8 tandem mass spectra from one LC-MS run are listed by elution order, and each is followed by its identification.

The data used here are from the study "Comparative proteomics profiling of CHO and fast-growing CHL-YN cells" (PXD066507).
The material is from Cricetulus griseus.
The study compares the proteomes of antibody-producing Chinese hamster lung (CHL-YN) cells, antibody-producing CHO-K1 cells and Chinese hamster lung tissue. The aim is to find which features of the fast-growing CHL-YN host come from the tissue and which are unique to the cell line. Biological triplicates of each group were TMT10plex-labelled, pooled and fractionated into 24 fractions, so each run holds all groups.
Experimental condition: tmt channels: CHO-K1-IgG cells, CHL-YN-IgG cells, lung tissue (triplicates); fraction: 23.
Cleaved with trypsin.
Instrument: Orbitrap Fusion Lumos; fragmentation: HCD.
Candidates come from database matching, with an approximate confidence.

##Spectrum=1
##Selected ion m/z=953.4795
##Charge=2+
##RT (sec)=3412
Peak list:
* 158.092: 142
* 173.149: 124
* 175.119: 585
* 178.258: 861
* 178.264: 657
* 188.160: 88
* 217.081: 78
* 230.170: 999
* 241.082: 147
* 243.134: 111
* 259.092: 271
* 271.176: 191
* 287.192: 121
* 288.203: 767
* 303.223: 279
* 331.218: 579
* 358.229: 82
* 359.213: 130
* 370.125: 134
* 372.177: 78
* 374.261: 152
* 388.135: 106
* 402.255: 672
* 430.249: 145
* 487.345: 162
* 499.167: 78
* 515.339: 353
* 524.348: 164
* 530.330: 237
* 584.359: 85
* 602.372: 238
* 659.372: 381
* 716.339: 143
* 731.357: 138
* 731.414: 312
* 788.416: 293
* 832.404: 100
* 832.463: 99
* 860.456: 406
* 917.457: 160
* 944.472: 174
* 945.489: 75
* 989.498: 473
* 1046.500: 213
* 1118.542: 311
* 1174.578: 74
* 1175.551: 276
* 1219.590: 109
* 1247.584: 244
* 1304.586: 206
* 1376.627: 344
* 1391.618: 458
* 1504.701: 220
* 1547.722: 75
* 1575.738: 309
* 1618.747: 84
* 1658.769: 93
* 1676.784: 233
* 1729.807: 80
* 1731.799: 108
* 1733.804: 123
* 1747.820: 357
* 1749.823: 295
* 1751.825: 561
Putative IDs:
#1 (tmt)-TALSEEEEEELELR [0.99]
PTMs: a TMT 6/10/11-plex tag on the N-terminus
Share of listed intensity explained: 70%
Neutral mass: 1904.944 Da
Fragment ions:
230.170,intact tag
288.203,y2
402.255,b2
175.119,y1
331.218,b1
989.498,b7
1391.618,y11
860.456,b6
659.372,y5
515.339,b3
1376.627,b10
731.414,b5
1118.542,b8
1575.738,y13
788.416,y6
303.223,a1
1175.551,y9
259.092,internal EE
1247.584,b9
602.372,b4
530.330,y4
1504.701,y12
1046.500,y8
1304.586,y10
271.176,y2-NH3
944.472,precursor-H2O++
487.345,a3
917.457,y7
374.261,a2
241.082,internal EE-H2O
158.092,y1-NH3
370.125,internal EEE-H2O
243.134,internal EL
1219.590,a9
388.135,internal EEE
832.463,a6
584.359,b4-H2O
1618.747,b12
217.081,internal SE
372.177,internal EEL

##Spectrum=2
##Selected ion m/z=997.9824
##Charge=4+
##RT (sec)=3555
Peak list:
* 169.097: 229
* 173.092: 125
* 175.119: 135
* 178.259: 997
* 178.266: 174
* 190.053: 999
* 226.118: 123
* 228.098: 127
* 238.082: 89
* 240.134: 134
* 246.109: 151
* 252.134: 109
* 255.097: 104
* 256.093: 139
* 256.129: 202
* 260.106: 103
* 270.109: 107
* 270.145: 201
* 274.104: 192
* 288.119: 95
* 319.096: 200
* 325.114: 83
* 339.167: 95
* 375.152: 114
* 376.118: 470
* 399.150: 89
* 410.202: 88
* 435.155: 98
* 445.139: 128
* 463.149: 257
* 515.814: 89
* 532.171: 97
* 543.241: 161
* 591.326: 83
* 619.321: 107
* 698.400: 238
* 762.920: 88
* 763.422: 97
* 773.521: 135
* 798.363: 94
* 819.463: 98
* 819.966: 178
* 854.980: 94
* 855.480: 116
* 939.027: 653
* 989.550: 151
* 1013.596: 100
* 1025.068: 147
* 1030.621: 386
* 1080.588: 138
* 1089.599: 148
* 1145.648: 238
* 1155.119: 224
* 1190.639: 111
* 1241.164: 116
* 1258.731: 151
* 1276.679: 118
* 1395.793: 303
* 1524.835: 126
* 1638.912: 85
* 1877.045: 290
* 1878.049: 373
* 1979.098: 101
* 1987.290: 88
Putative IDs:
#1 (ac)-M(ox)EGSSSASPATSADTATAMQATPAALEHLDQEQIK(tmt)R [0.90]
PTMs: acetylation on the N-terminus, oxidation on M1 and a TMT 6/10/11-plex tag on K35
Share of listed intensity explained: 76%
Neutral mass: 3987.900 Da
Fragment ions:
190.053,b1
939.027,y14++
376.118,b3
1030.621,y6
1878.049,y14 M+1
1395.793,y9
1877.045,y14
463.149,b4
1145.648,y7
698.400,y9++
169.097,internal PA
256.129,internal ASP
270.145,internal PAT
319.096,b2
274.104,internal EGS
819.966,y11++ M+1
543.241,internal PATSAD
246.109,internal SSA
1258.731,y8
989.550,y15++
1025.068,y16++
256.093,internal EGS-H2O
1080.588,y17-NH3++
175.119,y1
773.521,y4
240.134,internal PAA
445.139,b4-H2O
228.098,internal SSA-H2O
1524.835,y10
173.092,internal AT
855.480,y12++ M+1
375.152,internal TSAD
252.134,internal PAT-H2O
619.321,internal PAALEH
270.109,internal ADT-H2O
255.097,b2-CH4SO
260.106,internal MQ
1013.596,y6-NH3
819.463,y11++
435.155,a4
763.422,y10++ M+1
532.171,b5-H2O
288.119,internal ADT
854.980,y12++
399.150,b4-CH4SO
515.814,y6++
762.920,y10++

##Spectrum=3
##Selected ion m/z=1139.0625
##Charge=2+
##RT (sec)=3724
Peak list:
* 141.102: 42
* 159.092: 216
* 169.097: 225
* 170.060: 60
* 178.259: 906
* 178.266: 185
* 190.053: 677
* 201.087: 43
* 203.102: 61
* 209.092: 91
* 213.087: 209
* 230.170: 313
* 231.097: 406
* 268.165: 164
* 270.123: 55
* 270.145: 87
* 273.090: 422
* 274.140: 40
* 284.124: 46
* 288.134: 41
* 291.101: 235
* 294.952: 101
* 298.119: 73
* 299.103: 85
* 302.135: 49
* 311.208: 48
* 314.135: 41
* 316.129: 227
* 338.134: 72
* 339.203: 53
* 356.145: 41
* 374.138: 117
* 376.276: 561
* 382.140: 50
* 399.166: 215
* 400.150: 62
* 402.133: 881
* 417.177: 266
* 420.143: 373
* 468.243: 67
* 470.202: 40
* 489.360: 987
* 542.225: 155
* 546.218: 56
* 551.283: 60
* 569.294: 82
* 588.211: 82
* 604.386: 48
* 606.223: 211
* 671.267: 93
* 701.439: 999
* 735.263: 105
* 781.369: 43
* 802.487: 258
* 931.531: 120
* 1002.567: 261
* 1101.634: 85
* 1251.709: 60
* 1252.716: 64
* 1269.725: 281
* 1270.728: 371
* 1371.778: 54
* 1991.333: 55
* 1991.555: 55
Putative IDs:
#1 (ac)-M(ox)TEWETATPAVAETPDIK(tmt) [0.99]
PTMs: acetylation on the N-terminus, oxidation on M1 and a TMT 6/10/11-plex tag on K18
Share of listed intensity explained: 83%
Neutral mass: 2276.110 Da
Fragment ions:
701.439,y4
489.360,y2
402.133,b3-H2O
190.053,b1
376.276,y1
273.090,b2-H2O
231.097,internal TE
420.143,b3
1270.728,y10 M+1
230.170,intact tag
1269.725,y10
417.177,internal TEW
1002.567,y7
802.487,y5
291.101,b2
316.129,internal EW
169.097,internal PA
159.092,imm W
399.166,internal TEW-H2O
606.223,b4
213.087,internal PD
268.165,internal PAV
542.225,b4-CH4SO
931.531,y6
735.263,b5
671.267,b5-CH4SO
270.145,internal ATP
1101.634,y8
569.294,internal PAVAET
588.211,b4-H2O
298.119,internal EW-H2O
468.243,internal PAVAE
1252.716,y10-H2O M+1
203.102,internal TE-CO
1251.709,y10-H2O
546.218,internal TEWE
339.203,internal PAVA
302.135,internal ETA
604.386,y3
284.124,internal ETA-H2O
201.087,internal AE
141.102,internal PA-CO
288.134,internal EW-CO
356.145,b3-CH4SO
314.135,internal TPD
274.140,internal TAT

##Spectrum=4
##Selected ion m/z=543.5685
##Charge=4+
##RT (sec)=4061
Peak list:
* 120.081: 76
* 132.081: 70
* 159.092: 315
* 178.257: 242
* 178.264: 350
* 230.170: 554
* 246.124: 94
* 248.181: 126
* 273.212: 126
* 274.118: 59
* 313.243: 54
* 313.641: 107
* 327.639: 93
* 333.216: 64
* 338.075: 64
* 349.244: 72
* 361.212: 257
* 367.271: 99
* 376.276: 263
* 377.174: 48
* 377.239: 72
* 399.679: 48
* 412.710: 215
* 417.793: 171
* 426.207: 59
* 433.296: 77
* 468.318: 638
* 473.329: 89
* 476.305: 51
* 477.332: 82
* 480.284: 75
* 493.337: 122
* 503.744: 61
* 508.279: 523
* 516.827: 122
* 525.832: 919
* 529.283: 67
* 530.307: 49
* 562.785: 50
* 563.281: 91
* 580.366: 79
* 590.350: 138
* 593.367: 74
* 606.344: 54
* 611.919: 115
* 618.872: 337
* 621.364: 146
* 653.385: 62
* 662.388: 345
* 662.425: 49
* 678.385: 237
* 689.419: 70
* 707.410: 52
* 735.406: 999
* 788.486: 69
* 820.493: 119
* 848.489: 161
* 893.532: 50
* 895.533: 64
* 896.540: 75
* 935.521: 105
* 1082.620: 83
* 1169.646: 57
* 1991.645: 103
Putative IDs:
#1 (tmt)-MFIGGLSWDTTK(tmt)K(tmt) [0.99]
PTMs: a TMT 6/10/11-plex tag on the N-terminus, a TMT 6/10/11-plex tag on K12 and a TMT 6/10/11-plex tag on K13
Share of listed intensity explained: 66%
Neutral mass: 2170.245 Da
Fragment ions:
735.406,b5
525.832,y5++
468.318,y4++
230.170,intact tag
508.279,b2
662.388,y7++
618.872,y6++
159.092,imm W
376.276,y1
361.212,b1
678.385,b4
417.793,y3++
848.489,b6
621.364,b3
516.827,y5-H2O++
820.493,a6
935.521,b7
367.271,y2++
246.124,internal SW-CO
120.081,imm F
480.284,a2
593.367,a3
333.216,a1
653.385,y7-H2O++
274.118,internal SW
707.410,a5

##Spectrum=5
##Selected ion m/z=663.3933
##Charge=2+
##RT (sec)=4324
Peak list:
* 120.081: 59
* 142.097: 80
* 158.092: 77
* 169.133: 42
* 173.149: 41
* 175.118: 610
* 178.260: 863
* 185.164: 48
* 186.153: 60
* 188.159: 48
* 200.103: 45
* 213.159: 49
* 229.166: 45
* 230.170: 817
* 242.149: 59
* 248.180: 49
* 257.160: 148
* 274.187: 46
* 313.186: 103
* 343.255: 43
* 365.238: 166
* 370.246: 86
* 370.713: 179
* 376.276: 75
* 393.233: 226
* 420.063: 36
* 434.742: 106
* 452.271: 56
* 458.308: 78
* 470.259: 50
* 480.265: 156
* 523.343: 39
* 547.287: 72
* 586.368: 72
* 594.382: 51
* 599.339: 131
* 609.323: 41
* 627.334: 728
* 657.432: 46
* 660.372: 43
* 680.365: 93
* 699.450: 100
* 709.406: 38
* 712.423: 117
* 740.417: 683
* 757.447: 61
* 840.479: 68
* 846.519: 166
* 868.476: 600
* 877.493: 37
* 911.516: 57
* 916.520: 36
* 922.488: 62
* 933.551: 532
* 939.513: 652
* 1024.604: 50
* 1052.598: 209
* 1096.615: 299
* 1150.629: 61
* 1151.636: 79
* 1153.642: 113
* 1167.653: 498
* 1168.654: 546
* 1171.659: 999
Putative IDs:
#1 (tmt)-YSFIQALVR [0.99]
PTMs: a TMT 6/10/11-plex tag on the N-terminus
Share of listed intensity explained: 60%
Neutral mass: 1324.772 Da
Fragment ions:
230.170,intact tag
627.334,b3
740.417,b4
939.513,b6
175.118,y1
868.476,b5
933.551,y8
393.233,b1
1052.598,b7
846.519,y7
365.238,a1
480.265,b2
257.160,y2-NH3
599.339,a3
712.423,a4
313.186,internal IQA
699.450,y6
370.246,y3-NH3
458.308,y4
158.092,y1-NH3
586.368,y5
840.479,a5
922.488,b6-NH3
120.081,imm F
242.149,internal IQ
911.516,a6
452.271,a2
1024.604,a7
213.159,internal LV
185.164,internal LV-CO
274.187,y2
200.103,internal QA
609.323,b3-H2O
916.520,y8-NH3

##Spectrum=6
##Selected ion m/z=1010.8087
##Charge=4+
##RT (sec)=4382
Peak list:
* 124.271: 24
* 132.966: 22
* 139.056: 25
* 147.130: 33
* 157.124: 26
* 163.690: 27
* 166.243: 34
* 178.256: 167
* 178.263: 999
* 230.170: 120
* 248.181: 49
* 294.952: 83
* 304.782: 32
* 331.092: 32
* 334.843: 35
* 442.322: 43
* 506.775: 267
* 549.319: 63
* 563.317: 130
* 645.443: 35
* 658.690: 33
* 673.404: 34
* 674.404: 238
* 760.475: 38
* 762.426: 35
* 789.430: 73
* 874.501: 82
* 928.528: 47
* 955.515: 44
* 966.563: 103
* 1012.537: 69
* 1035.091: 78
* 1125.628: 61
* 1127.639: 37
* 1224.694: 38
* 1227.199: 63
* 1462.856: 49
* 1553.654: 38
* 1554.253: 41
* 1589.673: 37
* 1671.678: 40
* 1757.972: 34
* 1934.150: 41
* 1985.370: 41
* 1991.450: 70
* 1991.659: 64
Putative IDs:
#1 (tmt)-VIHDNFGIVEGLM(ox)TTVHAITATQK(tmt)TVDGPSGK(tmt) [0.90]
PTMs: a TMT 6/10/11-plex tag on the N-terminus, oxidation on M13, a TMT 6/10/11-plex tag on K24 and a TMT 6/10/11-plex tag on K32
Share of listed intensity explained: 38%
Neutral mass: 4039.206 Da
Fragment ions:
506.775,b7++
674.404,y5
563.317,b8++
230.170,intact tag
966.563,y15++
874.501,y13++
1035.091,y16++
789.430,y6
1012.537,b7
1125.628,b8
955.515,b6
442.322,b2
1224.694,b9
762.426,b12++
673.404,internal K(tmt)TVD

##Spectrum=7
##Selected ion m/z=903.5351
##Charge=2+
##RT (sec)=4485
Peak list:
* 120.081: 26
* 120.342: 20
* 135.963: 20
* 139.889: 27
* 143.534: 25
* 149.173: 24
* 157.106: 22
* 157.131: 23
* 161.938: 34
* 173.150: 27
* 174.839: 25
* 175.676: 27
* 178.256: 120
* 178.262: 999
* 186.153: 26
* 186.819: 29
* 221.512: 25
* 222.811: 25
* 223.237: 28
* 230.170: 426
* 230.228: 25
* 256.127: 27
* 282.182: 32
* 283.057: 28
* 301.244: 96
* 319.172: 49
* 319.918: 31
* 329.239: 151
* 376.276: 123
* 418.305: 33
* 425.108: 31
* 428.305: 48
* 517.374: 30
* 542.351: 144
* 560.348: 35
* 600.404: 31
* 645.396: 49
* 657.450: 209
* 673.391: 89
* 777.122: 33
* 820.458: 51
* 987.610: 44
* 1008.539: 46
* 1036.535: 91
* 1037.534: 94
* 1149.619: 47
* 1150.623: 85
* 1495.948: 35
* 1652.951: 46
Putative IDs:
#1 (tmt)-VVNMFSELPLAK(tmt) [0.99]
PTMs: a TMT 6/10/11-plex tag on the N-terminus and a TMT 6/10/11-plex tag on K12
Share of listed intensity explained: 45%
Neutral mass: 1805.056 Da
Fragment ions:
230.170,intact tag
657.450,y4
329.239,b1
542.351,b3
376.276,y1
301.244,a1
1037.534,b7 M+1
1036.535,b7
673.391,b4
820.458,b5
645.396,a4
428.305,b2
1149.619,b8
1008.539,a7
282.182,internal PLA
120.081,imm F

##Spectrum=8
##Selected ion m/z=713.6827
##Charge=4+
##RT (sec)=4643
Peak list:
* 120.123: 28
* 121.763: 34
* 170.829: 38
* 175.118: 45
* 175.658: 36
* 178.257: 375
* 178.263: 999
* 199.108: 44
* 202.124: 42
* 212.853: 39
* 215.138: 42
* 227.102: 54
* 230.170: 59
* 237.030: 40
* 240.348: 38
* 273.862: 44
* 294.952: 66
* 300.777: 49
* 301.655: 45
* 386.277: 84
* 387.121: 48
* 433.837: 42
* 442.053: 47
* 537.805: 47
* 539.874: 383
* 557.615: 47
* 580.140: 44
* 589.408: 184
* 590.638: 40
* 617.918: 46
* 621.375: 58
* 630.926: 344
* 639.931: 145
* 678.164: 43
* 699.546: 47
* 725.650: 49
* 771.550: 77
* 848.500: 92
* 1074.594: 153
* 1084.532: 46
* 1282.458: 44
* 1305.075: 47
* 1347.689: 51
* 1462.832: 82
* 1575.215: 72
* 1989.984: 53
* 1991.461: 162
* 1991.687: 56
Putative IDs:
#1 (tmt)-K(tmt)LAPPLVTLLSGEPEVQYVALR [0.90]
PTMs: a TMT 6/10/11-plex tag on the N-terminus and a TMT 6/10/11-plex tag on K1
Share of listed intensity explained: 36%
Neutral mass: 2850.702 Da
Fragment ions:
539.874,b6++
630.926,b8-H2O++
589.408,b7++
1074.594,y9
639.931,b8++
848.500,y7
386.277,b3++
771.550,b3
230.170,intact tag
621.375,y5
1347.689,y12
537.805,y9++
175.118,y1